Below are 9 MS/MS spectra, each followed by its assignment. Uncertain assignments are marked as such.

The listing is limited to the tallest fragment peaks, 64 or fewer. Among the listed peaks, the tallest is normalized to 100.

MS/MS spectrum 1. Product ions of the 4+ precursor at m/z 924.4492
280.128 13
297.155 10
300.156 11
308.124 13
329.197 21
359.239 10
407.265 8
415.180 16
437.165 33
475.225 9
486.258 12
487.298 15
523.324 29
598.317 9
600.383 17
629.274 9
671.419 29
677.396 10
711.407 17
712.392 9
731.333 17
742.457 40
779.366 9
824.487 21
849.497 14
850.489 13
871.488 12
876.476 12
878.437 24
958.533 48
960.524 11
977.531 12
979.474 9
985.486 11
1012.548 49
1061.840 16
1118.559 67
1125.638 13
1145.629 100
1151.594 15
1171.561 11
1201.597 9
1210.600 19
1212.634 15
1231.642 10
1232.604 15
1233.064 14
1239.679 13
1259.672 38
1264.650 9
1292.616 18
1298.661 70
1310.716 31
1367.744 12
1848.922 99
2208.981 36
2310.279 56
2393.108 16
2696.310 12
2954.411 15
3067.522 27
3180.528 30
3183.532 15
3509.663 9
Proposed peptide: LADDVDLEQVANETHGHVGADLAALC[Carbamidomethyl]SEAALQAIR with a sodium ion in place of a proton (+21.982 Da); the site is not settled (tentative, 40%) or something else (tentative, 60%)
Peak identities: 359.239 y3, 487.298 y4, 600.383 y5, 671.419 y6, 742.457 y7, 871.488 y8, 958.533 y9, 1118.559 y10, 1231.642 y11, 2696.310 y26, 300.156 b3, 415.180 b4, 629.274 b6, 2208.981 b21, 2393.108 b23

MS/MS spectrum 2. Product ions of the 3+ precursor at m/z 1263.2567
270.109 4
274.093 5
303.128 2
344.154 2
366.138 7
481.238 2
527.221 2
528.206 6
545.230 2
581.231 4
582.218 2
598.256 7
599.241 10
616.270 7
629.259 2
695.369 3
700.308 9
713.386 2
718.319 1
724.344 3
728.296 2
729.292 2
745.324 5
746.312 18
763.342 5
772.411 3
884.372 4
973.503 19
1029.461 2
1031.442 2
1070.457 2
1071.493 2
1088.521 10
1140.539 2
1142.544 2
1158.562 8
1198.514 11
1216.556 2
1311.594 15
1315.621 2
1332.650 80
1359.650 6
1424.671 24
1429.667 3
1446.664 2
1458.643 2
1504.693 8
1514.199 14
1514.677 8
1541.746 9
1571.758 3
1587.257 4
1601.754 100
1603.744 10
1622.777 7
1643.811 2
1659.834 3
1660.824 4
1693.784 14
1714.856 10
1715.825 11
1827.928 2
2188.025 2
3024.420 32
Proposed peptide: SNTGGQAFPQC[Carbamidomethyl]VFDHWQILPGDPFDNSSRPSQVV (fairly confident, 90%)
Calculated mass: 3786.7485 Da
Bond coverage: 12 of 33
Protein: Elongation factor 2 (Eef2, P58252)
Specificity: one end was not made by the enzyme
Peak identities: 973.503 y9, 1088.521 y10, 1332.650 y12, 724.344 y13^2, 1504.693 y14, 1601.754 y15, 1714.856 y16, 1827.928 y17, 303.128 b3, 545.230 b6, 616.270 b7, 763.342 b8, 1142.544 b20^2, 1071.493 y10-17, 1315.621 y12-17, 1429.667 y13-18, 527.221 b6-18, 528.206 b6-17, 598.256 b7-18, 599.241 b7-17, 745.324 b8-18, 746.312 b8-17, 270.109 PGD internal, 344.154 TGGQ internal, 629.259 PGDPFD internal

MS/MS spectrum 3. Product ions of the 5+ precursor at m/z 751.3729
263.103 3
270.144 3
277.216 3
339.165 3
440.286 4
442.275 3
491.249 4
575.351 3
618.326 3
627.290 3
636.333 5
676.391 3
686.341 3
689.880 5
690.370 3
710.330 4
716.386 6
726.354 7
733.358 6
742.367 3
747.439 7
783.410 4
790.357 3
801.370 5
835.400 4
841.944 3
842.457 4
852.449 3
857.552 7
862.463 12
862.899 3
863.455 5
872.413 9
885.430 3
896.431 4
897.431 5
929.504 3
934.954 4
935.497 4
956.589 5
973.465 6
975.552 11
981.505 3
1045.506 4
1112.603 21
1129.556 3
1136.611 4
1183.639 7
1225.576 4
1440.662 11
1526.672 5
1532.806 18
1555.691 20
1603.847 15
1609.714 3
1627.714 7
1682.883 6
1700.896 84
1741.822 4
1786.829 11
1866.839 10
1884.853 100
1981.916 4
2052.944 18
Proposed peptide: GSITSVQAIYVPADDLTDPAPATTFAHLDATTVLSR with a calcium ion in place of two protons (+37.947 Da); the site is not settled (tentative, 40%) or something else (tentative, 60%)
Peak identities: 575.351 y5, 676.391 y6, 747.439 y7, 862.463 y8, 975.552 y9, 1112.603 y10, 1183.639 y11, 716.386 y13^2, 1532.806 y14, 1603.847 y15, 1700.896 y16, 1440.662 b14, 1555.691 b15, 1884.853 b18, 1981.916 b19, 2052.944 b20, 1682.883 y16-18, 841.944 y16-18^2, 1866.839 b18-18, 270.144 PAT internal

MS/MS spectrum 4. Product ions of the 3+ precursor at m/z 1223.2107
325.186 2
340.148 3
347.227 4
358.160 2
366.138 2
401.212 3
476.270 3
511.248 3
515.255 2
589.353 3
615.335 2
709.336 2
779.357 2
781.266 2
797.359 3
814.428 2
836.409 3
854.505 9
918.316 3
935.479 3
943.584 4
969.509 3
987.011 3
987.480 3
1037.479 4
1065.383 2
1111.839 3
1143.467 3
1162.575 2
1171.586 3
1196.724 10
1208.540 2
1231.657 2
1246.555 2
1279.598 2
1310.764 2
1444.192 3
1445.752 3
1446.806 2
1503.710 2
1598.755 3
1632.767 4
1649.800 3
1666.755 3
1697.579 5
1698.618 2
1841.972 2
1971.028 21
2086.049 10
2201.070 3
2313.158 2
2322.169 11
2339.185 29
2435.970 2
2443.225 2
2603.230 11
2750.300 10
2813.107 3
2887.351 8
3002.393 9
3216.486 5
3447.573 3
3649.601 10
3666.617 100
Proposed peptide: [Carbamidomethyl]-YDDSQDHFC[Carbamidomethyl]ELDDERSPAAQYVDLLLNPER (leaning, 75%) or YD[Carbamidomethyl]DSQDHFC[Carbamidomethyl]ELDDERSPAAQYVDLLLNPER (doubtful, 10%) or something else (doubtful, 15%)
The fragments leave the site open.
Protein: ERO1-like protein beta (Ero1b, Q8R2E9)
Peak identities (best match): 401.212 y3, 515.255 y4, 854.505 y7, 1231.657 y10, 1841.972 y16, 1971.028 y17, 2086.049 y18, 2201.070 y19, 2443.225 y21, 2603.230 y22, 2750.300 y23, 2887.351 y24, 1444.192 y24^2, 3002.393 y25, 1666.755 y28^2, 3447.573 y29, 781.266 b6, 918.316 b7, 1065.383 b8, 1697.579 b13, 476.270 y8-18^2, 325.186 LNP internal, 340.148 ELD-18 internal, 358.160 ELD internal

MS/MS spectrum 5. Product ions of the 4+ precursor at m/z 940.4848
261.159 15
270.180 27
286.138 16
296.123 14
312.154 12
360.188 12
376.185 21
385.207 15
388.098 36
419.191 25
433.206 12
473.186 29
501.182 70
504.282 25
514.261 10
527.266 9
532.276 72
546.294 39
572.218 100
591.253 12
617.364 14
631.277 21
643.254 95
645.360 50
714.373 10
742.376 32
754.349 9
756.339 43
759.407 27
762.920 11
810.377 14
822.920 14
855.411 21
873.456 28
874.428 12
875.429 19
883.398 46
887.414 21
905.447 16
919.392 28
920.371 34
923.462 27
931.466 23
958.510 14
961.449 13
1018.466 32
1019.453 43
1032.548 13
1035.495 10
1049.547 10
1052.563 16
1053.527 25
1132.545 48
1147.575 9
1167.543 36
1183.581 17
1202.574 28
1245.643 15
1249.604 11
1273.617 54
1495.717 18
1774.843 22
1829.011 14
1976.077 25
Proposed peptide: LNK[Carbamidomethyl]PFLFDTKPLIVQYEVNFQNGIEC[Carbamidomethyl]GGAYVK (doubtful, 20%) or [Carbamidomethyl]-LNKPFLFDTKPLIVQYEVNFQNGIEC[Carbamidomethyl]GGAYVK (doubtful, 10%) or LNKPFLFD[Carbamidomethyl]TKPLIVQYEVNFQNGIEC[Carbamidomethyl]GGAYVK (doubtful, 5%) or something else (leaning, 65%)
The fragments leave the site open.
Peak identities (best match): 754.349 y7, 883.398 y8, 527.266 y10^2, 1167.543 y11, 1249.604 y22^2, 1032.548 b8, 1052.563 b17^2, 433.206 y8-18^2, 1035.495 y10-18

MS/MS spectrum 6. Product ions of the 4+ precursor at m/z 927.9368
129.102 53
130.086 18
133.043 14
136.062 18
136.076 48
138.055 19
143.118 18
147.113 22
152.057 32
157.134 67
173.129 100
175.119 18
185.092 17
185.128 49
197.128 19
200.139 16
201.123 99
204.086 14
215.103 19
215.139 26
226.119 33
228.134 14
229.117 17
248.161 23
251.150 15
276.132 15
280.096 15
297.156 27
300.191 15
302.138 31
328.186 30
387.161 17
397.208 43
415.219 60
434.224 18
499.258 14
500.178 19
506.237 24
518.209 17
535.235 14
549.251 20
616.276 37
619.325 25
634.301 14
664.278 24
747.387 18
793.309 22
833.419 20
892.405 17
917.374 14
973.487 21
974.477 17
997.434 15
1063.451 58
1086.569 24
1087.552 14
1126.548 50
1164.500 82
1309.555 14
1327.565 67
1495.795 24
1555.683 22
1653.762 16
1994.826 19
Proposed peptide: AIVDC[Carbamidomethyl]GFEH[Carbamidomethyl]PSEVQHEC[Carbamidomethyl]IPQAILGMDVLC[Carbamidomethyl]QAK (doubtful, 10%) or AIVDC[Carbamidomethyl]GFEHPSEVQHEC[Carbamidomethyl]IPQAILGM[Carbamidomethyl]DVLC[Carbamidomethyl]QAK (doubtful, 10%) or AIVDC[Carbamidomethyl]GFEHPSEVQH[Carbamidomethyl]EC[Carbamidomethyl]IPQAILGMDVLC[Carbamidomethyl]QAK (doubtful, 10%) or something else (leaning, 70%)
The fragments leave the site open.
Peak identities (best match): 147.113 y1, 506.237 y4, 619.325 y5, 833.419 y7, 973.487 y17^2, 185.128 b2, 616.276 b6, 129.102 y1-18, 130.086 y1-17, 200.139 y2-18, 201.123 y2-17, 157.134 a2, 297.156 PQA internal, 328.186 IVD internal, 133.043 immonium C(cam)

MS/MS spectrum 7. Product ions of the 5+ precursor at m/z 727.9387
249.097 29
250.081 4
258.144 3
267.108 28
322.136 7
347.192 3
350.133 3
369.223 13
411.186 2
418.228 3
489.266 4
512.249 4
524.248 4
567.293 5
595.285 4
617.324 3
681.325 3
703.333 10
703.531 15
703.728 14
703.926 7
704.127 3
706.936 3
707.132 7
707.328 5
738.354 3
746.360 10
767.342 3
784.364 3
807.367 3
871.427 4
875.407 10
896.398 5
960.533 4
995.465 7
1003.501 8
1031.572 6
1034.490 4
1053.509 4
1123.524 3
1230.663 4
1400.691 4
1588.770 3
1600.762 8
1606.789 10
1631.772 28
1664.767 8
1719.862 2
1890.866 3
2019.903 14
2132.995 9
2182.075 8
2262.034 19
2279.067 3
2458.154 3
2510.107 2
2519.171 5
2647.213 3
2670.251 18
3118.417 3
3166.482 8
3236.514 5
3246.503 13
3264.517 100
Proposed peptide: EHPWEVM[Carbamidomethyl]PDLYFYRDPEEIEKEEQAAAEK (doubtful, 30%) or something else (leaning, 70%)
Peak identities: 347.192 y3, 418.228 y4, 489.266 y5, 617.324 y6, 746.360 y7, 875.407 y8, 1003.501 y9, 1600.762 y14, 2458.154 y20, 2670.251 y22, 267.108 b2, 258.144 y2-18, 249.097 b2-18, 512.249 PWEV internal

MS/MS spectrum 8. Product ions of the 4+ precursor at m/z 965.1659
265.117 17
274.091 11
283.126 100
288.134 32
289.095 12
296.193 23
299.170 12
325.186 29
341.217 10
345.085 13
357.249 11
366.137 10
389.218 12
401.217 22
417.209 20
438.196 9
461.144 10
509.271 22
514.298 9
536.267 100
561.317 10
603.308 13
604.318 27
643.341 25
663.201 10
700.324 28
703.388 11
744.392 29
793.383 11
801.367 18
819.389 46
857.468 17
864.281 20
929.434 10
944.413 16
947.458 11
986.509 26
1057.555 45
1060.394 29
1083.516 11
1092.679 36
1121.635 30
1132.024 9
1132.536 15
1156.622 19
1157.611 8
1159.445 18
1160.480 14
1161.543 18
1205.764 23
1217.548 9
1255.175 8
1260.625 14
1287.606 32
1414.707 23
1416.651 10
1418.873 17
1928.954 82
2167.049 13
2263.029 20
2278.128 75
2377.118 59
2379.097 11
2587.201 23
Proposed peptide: DSC[Carbamidomethyl]QGDSGGPVVC[Carbamidomethyl]NGELQGIVSWGYGC[Carbamidomethyl]AQPDAPGVYT (tentative, 60%) or something else (tentative, 40%)
Peak identities: 283.126 y2, 536.267 y5, 819.389 y8, 947.458 y9, 663.201 b6, 864.281 b9, 1060.394 b11, 1159.445 b12, 265.117 y2-18, 801.367 y8-18, 929.434 y9-18, 1160.480 y11-18, 1217.548 y12-18, 345.085 b3-18, 289.095 GC[Carbamidomethyl]A internal, 296.193 PVV internal, 299.170 LQG internal, 325.186 APGV internal, 417.209 PGVY internal, 438.196 PDAPG internal, 461.144 C[Carbamidomethyl]QGD internal

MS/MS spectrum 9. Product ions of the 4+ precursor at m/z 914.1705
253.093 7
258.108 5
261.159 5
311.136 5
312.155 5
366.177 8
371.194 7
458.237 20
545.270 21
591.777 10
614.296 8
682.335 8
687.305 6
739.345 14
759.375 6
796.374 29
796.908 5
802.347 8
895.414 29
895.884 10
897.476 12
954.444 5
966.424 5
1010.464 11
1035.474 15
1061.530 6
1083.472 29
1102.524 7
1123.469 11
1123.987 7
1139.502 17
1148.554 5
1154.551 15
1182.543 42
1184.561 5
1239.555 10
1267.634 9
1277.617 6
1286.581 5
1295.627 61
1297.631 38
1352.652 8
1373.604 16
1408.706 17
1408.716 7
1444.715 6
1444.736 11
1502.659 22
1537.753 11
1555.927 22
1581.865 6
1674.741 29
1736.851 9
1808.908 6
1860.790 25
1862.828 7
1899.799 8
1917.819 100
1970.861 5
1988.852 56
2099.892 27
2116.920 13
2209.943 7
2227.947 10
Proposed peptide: FLSEHPGGEEVLLEQAGADATESFEDVGH[Carbamidomethyl]SPDAR (leaning, 70%) or FLSEHPGGEEVLLEQAGADATESFED[Carbamidomethyl]VGHSPDAR (doubtful, 5%) or something else (doubtful, 25%)
The fragments leave the site open.
Peak identities (best match): 458.237 y4, 545.270 y5, 739.345 y6, 796.374 y7, 1010.464 y9, 1139.502 y10, 1286.581 y11, 1373.604 y12, 687.305 y12^2, 1502.659 y13, 802.347 y14^2, 1674.741 y15, 1860.790 y17, 1917.819 y18, 1988.852 y19, 2116.920 y20, 1123.469 y21^2, 261.159 b2, 614.296 b5, 954.444 b9, 1083.472 b10, 1182.543 b11, 591.777 b11^2, 1295.627 b12, 1408.706 b13, 1537.753 b14, 1736.851 b16, 1184.561 b23^2, 1899.799 y18-18, 1970.861 y19-18, 2099.892 y20-17, 2227.947 y21-18, 1277.617 b12-18, 1154.551 a11, 1267.634 a12, 258.108 EQ internal, 371.194 LEQ internal

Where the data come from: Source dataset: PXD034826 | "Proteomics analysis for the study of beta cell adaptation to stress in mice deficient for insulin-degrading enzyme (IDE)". The origin of the sample is Mus musculus. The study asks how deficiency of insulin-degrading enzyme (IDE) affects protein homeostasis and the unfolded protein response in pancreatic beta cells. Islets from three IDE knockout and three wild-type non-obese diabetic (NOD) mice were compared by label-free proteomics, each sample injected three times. Proteolysis was carried out with trypsin. Mass spectrometer used: timsTOF. The peak lists were processed by MaxQuant, which moves fragments of known charge to their 1+ m/z.